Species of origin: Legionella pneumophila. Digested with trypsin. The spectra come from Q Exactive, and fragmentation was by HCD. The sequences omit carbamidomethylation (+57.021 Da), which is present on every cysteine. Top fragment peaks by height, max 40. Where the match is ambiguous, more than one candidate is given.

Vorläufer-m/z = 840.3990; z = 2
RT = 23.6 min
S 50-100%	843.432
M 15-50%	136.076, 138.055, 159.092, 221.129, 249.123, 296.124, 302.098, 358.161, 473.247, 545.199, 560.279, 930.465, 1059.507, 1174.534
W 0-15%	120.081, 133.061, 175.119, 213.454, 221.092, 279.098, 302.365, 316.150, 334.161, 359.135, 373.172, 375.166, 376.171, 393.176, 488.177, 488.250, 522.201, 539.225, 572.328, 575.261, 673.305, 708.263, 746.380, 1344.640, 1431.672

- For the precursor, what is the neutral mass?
  1678.783 Da, calculated as (m/z − 1.00728) × 2.

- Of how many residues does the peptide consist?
  The peptide is 16 residues long.

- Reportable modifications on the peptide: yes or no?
  None.

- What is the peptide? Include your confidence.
  TFSGLDESPSVSPNSR
Est. probability: 0.99

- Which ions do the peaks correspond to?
  175.12: y(1), 473.25: y(4), 560.28: y(5), 746.38: y(7), 843.43: y(8), 930.47: y(9), 1059.51: y(10), 1174.53: y(11), 1344.64: y(13), 1431.67: y(14), 249.12: b(2), 393.18: b(4), 375.17: b(4)-18, 488.25: b(5)-18, 221.13: a(2), 358.16: int(LDE), 373.17: int(SGLD), 120.08: Imm-F

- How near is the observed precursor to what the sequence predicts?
  m/z calculated: 840.3972. Resulting error: +2.1 ppm.